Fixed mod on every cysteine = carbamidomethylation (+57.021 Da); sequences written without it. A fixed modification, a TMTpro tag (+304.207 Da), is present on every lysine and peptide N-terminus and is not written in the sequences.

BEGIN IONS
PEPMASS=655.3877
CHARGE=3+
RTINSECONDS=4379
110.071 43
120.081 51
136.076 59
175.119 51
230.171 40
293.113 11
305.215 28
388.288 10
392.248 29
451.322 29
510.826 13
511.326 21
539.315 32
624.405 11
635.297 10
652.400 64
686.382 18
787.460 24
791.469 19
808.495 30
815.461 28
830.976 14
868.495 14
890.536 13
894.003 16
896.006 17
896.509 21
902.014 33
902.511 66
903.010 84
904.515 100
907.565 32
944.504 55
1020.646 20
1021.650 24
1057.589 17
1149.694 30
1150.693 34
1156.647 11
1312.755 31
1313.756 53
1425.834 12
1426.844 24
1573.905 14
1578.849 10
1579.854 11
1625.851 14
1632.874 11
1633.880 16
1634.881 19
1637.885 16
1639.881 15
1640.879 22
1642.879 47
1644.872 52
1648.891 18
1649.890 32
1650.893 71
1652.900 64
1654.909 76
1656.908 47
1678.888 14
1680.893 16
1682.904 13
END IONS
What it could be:
1. SFLYEIVSNKR (confident, 99%)
Modified residues: only the fixed ones
Calculated monoisotopic mass: 1963.1388 Da
Share of listed intensity explained: 36%
Bonds covered: 8 of 10
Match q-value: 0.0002
Source protein: Deoxynucleoside triphosphate triphosphohydrolase SAMHD1 (SAMHD1, Q9Y3Z3)
Residues: 295-305
Order not fixed by the main ion series: S8-K10
Matched peaks:
120.081 immonium F
136.076 immonium Y
175.119 y1
305.215 intact tag
392.248 b1
510.826 y6(2+)
539.315 b2
624.405 a3
652.400 b3
791.469 y4-NH3
808.495 y4
815.461 b4
890.536 y5-NH3
907.565 y5
944.504 b5
1020.646 y6
1021.650 y6 13C
1057.589 b6
1149.694 y7
1150.693 y7 13C
1156.647 b7
1312.755 y8
1425.834 y9

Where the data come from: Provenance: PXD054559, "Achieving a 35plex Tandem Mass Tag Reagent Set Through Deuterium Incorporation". Species of origin: Homo sapiens. Recorded for this sample: material: cells. Digestion: trypsin. Ion dissociation was performed by HCD.